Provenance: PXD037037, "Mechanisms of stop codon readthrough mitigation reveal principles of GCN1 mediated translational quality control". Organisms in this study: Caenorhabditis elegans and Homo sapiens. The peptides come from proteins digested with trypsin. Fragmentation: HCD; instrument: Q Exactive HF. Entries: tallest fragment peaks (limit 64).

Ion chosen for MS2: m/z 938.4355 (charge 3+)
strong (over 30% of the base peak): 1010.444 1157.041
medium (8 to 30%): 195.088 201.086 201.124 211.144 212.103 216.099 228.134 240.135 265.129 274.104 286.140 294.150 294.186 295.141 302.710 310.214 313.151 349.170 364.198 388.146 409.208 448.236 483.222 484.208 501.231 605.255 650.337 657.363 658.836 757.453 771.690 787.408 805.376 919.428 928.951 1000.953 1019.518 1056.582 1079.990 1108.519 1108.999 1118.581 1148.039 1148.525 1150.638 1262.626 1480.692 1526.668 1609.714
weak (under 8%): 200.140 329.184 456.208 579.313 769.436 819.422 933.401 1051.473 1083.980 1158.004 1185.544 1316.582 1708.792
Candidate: GDLNTPGGTYEVESMGFRDHAGLDFK (0.99)
Mods: none
Elemental formula: C122H181N33O42S
Theoretical neutral mass: 2812.2763 Da
Error: +3.0 ppm
Explained intensity: 55%
Bond coverage: 15 of 25
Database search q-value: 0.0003
Residues the ladder does not order: G1-L3, N4-T5, S14-M15, G16-D19, H20-A21, G22-L23, F25-K26
Marked peaks: 200.140 is internal LN-CO; 212.103 is internal PGG; 216.099 is internal NT; 228.134 is internal LN; 286.140 is b3; 294.186 is y2; 295.141 is internal NTP-H2O; 313.151 is internal NTP; 329.184 is internal LNT; 409.208 is y3; 483.222 is b5-H2O; 484.208 is b5-NH3; 501.231 is b5; 579.313 is y5; 605.255 is internal PGGTYE; 787.408 is y7; 805.376 is y14²⁺; 919.428 is y16²⁺; 1000.953 is y17²⁺; 1051.473 is y18²⁺; 1079.990 is y19²⁺; 1108.519 is y20²⁺; 1108.999 is b21-H2O²⁺; 1148.039 is y21-H2O²⁺; 1148.525 is y21-NH3²⁺; 1157.041 is y21²⁺; 1262.626 is y11; 1316.582 is b13-NH3; 1480.692 is y13; 1609.714 is y14; 1708.792 is y15